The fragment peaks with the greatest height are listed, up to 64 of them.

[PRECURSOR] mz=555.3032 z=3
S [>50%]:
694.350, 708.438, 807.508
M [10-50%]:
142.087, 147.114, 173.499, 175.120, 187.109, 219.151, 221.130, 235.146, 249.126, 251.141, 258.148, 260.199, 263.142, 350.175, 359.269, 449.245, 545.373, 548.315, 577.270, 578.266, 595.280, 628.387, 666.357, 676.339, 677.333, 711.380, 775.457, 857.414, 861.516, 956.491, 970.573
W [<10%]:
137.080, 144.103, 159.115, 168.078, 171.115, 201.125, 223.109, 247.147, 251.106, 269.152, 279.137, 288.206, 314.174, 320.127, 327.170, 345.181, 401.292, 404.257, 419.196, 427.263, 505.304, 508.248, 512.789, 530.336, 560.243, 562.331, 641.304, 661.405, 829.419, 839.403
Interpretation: KESYSVYVYK[Carboxymethyl]VLK
Reliability: 75%
Peak annotations:
- 147.114: y1+
- 260.199: y2+
- 359.269: y3+
- 545.373: y4+
- 708.438: y5+
- 807.508: y6+
- 404.257: y6++
- 970.573: y7+
- 258.148: b2+
- 345.181: b3+
- 508.248: b4+
- 595.280: b5+
- 694.350: b6+
- 857.414: b7+
- 956.491: b8+
- 327.170: b3-H2O+
- 577.270: b5-H2O+
- 676.339: b6-H2O+
- 839.403: b7-H2O+
- 666.357: a6+
- 829.419: a7+
- 159.115: internal-SV-CO
- 187.109: internal-SV
- 223.109: internal-SY-CO
- 235.146: internal-VY-CO
- 251.106: internal-SY
- 263.142: internal-VY
- 350.175: internal-YK[Carboxymethyl]
- 449.245: internal-VYK[Carboxymethyl]
- 548.315: internal-VYK[Carboxymethyl]V
- 562.331: internal-YK[Carboxymethyl]VL

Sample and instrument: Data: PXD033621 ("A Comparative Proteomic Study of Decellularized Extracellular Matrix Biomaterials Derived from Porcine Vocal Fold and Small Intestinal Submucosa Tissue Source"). Sample source (organism): Sus scrofa. Experimental condition: material: small intestinal submucosa; treatment: decellularized (commercial). The proteins were cleaved with trypsin. The data come from Orbitrap Fusion.